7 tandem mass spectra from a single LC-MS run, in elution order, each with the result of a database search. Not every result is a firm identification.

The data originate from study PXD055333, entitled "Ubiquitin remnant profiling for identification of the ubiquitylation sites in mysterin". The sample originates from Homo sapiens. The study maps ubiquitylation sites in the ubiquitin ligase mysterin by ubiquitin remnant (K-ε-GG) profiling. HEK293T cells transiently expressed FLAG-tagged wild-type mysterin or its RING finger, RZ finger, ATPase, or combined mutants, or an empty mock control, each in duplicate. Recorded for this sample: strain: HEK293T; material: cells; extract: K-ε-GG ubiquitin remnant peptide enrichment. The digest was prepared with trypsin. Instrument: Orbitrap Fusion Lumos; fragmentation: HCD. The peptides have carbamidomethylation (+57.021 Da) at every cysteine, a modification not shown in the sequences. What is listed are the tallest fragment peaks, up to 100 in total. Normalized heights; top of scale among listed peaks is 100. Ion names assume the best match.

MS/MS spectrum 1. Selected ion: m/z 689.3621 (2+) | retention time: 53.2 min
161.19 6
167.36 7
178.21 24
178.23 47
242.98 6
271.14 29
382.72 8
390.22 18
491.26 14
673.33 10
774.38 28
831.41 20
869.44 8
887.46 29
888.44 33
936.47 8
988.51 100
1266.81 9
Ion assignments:
b2: 390.22
b3: 491.26
y5: 673.33
y6: 774.38
y7-H2O: 869.44
y7: 887.46
y8: 988.51
Top candidate: FK(+114.04)TITTAYYR, probability 90%
Matched intensity: 51%; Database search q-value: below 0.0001; Organism: Homo sapiens; Measured neutral mass: 1376.710 Da

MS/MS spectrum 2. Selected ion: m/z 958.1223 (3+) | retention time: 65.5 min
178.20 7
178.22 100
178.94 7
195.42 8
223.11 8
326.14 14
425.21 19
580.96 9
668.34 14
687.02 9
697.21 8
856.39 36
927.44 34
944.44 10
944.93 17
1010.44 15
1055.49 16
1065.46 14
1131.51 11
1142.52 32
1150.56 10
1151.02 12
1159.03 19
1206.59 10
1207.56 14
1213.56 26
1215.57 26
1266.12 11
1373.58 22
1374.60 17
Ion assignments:
b4-H2O: 326.14
b5-H2O: 425.21
y6: 668.34
y8: 856.39
y9: 927.44
y17++: 944.44
y10: 1055.49
y19-NH3++: 1065.46
y11: 1142.52
y21++: 1159.03
y12: 1213.56
y22++: 1215.57
y13: 1373.58
Top candidate: AGQSVIGLQMGTNK(+114.04)CASQAGMTAYGTR, probability 90%
Matched intensity: 51%; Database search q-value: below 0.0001; Organism: Homo sapiens; Measured neutral mass: 2871.345 Da

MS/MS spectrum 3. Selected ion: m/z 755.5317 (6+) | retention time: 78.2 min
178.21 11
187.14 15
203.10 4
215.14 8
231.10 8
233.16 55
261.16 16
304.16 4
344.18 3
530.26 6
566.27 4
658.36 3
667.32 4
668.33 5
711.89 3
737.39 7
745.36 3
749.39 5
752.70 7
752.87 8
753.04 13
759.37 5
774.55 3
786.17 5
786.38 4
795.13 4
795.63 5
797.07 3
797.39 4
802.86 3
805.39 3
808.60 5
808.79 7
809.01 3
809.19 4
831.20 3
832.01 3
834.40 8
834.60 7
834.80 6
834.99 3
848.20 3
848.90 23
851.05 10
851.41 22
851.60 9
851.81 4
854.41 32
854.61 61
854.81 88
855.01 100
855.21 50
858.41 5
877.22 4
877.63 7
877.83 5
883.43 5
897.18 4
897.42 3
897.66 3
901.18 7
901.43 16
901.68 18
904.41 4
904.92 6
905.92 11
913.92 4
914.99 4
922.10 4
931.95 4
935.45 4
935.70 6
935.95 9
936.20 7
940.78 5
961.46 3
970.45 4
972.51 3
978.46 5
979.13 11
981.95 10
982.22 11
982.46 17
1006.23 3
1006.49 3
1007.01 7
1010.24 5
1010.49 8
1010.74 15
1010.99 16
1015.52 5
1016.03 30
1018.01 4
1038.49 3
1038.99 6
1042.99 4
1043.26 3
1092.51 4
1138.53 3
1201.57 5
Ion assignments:
a2: 233.16
b2: 261.16
y2: 304.16
y4: 530.26
y14+++: 566.27
y5: 658.36
b11-NH3++: 668.33
precursor-NH3^6: 752.70
precursor-NH3^6 isotope: 752.87
precursor-NH3^6 2nd isotope: 753.04
y19+++: 759.37
y20+++: 797.07
y14++: 848.90
b14++: 883.43
y15-H2O++: 904.41
y15-NH3++: 904.92
b15-H2O++: 931.95
y24+++: 940.78
y16++: 981.95
y16++ isotope: 982.46
y17++: 1038.49
y17++ isotope: 1038.99
y19++: 1138.53
Top candidate: FITEIWHPNVDK(+114.04)NGDVCISILHEPGEDKYGYEKPEER, probability 85%
Matched intensity: 21%; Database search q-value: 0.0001; Organism: Homo sapiens; Measured neutral mass: 4527.147 Da

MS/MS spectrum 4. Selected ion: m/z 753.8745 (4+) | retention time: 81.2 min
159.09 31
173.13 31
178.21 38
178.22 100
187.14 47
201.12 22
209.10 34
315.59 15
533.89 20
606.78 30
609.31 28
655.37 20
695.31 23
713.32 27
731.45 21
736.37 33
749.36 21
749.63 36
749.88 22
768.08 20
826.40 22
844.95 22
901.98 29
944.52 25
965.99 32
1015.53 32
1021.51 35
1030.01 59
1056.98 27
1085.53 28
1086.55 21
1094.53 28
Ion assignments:
b2: 209.10
b11++: 606.78
y10++: 609.31
b7-H2O: 695.31
b7: 713.32
precursor-H2O++++: 749.36
b8: 826.40
y16-NH3++: 1021.51
y16++: 1030.01
y17-NH3++: 1085.53
Top candidate: AHTSSTQLQEELEK(+114.04)VANQIKEEEEK, probability 60%; AHTSSTQLQEELEKVANQIK(+114.04)EEEEK, probability 20%; AHTSSTQLQEELEKVANQIKEEEEK(+114.04), probability 10%
Organism: Homo sapiens; Measured neutral mass: 3011.469 Da

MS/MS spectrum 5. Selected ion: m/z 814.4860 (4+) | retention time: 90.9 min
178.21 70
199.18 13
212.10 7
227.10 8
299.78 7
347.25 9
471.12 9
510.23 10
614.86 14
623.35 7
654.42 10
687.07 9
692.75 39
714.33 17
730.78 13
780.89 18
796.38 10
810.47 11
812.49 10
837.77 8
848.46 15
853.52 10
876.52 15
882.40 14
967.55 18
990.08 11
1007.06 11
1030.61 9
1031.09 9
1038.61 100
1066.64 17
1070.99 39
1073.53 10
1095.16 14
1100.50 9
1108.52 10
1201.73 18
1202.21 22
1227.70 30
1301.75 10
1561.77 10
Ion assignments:
a2: 199.18
PN internal: 212.10
PNIQAV internal: 623.35
b7: 654.42
y19+++: 692.75
y15++: 812.49
b9: 853.52
y16++: 876.52
b11: 967.55
y18++: 990.08
y19++: 1038.61
b12: 1066.64
y20++: 1095.16
y23++: 1201.73
y11: 1227.70
Top candidate: LLGGVTIAQGGVLPNIQAVLLPKK(+114.04)TSATVGPK, probability 35%; LLGGVTIAQGGVLPNIQAVLLPKKTSATVGPK(+114.04), probability 35%; LLGGVTIAQGGVLPNIQAVLLPK(+114.04)KTSATVGPK, probability 20%
Organism: Homo sapiens; Measured neutral mass: 3253.915 Da

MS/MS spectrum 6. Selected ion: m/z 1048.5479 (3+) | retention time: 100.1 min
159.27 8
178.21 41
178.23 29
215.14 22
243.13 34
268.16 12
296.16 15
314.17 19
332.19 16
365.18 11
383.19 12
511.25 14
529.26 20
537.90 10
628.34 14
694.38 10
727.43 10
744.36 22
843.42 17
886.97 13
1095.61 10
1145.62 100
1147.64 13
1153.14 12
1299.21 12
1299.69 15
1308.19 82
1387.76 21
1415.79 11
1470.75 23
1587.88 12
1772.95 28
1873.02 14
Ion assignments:
a2: 215.14
b2: 243.13
b3-H2O: 296.16
b3: 314.17
y3: 332.19
b4-H2O: 383.19
b5-H2O: 511.25
b5: 529.26
y11++: 694.38
y10: 1145.62
y24-NH3++: 1299.69
y24++: 1308.19
y11: 1387.76
y13: 1587.88
y16: 1772.95
Top candidate: ELASQPDVDGFLVGGASLK(+114.04)PEFVDIINAK, probability 90%
Matched intensity: 60%; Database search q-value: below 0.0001; Organism: Homo sapiens; Measured neutral mass: 3142.622 Da

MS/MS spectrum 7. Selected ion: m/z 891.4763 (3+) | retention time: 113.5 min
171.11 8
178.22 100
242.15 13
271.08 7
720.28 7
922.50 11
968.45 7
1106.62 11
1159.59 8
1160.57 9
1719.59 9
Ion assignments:
b2: 171.11
b3: 242.15
y8: 922.50
y10: 1106.62
y20++: 1159.59
Top candidate: VAAIEALNDGELQK(+114.04)AIDLFTDAIK, probability 60%
Measured neutral mass: 2671.407 Da